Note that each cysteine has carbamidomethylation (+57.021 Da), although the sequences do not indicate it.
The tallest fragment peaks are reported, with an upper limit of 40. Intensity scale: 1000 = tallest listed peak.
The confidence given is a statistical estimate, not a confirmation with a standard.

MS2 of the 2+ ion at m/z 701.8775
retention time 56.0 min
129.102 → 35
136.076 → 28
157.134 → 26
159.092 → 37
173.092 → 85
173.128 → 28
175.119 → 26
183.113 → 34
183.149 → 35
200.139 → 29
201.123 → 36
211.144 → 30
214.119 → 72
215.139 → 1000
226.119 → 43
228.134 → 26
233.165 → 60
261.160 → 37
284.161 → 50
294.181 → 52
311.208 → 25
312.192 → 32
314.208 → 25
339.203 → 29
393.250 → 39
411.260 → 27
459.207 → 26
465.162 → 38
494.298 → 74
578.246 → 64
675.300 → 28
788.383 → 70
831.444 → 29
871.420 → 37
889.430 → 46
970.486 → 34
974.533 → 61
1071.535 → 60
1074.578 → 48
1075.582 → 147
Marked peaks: 215.139 (y(2)), 314.208 (y(3)), 261.160 (b(2)), 578.246 (b(5)), 675.300 (b(6)), 788.383 (b(7)), 889.430 (b(8)), 871.420 (b(8)-H2O), 970.486 (b(9)-H2O), 1071.535 (b(10)-H2O), 233.165 (a(2)), 173.128 (int. TV-CO), 183.113 (int. TV-H2O), 183.149 (int. PI-CO), 201.123 (int. TV), 211.144 (int. PI), 294.181 (int. PIT-H2O), 312.192 (int. PIT), 411.260 (int. PITV), 465.162 (int. FDSD)
Proposed peptide: LFDSDPITVTVPV, probability 99%
Precursor mass error: +0.9 ppm | Intensity explained: 65% | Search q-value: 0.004 | Observed mass: 1401.740 Da | Specificity: one end was not made by the enzyme | Order not fixed by the main ion series: L1-F2, D3-D5, V9-T10, P12-V13

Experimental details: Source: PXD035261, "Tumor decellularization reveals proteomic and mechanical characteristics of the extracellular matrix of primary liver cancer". Sampled organism(s): Homo sapiens. The protease used was trypsin. MS/MS on Orbitrap Fusion Lumos, fragmentation by HCD.